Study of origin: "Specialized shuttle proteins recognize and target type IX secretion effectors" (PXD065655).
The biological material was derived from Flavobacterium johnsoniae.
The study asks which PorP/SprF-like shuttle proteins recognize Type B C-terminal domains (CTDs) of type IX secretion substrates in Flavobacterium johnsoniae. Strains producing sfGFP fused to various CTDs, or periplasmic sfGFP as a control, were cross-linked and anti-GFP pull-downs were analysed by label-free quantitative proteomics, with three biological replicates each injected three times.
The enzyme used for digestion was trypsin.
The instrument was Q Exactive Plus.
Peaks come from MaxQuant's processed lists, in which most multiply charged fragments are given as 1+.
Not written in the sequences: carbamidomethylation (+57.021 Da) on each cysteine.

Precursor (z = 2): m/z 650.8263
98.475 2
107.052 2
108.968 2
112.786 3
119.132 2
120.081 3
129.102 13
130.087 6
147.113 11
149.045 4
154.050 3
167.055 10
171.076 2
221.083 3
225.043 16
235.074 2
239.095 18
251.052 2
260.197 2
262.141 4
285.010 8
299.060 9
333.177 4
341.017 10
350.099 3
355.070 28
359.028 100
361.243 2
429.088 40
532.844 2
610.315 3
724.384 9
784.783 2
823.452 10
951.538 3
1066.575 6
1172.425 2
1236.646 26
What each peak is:
129.102,y1-H2O
130.087,y1-NH3
147.113,y1
171.076,b2-CH4SO
235.074,b2
260.197,y2
350.099,b3
361.243,y3
724.384,y6
823.452,y7
1066.575,y9
Proposed sequence: SM(+15.99)DKVAYETLK
Probability correct: 90%
Alternatives: none
Mods: oxidation on M2 | Chemical formula: C56H93N13O20S | Monoisotopic mass: 1299.6381 Da | Precursor mass error: -0.0 ppm | Share of listed intensity explained: 18% | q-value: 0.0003 | Taxon: Flavobacterium johnsoniae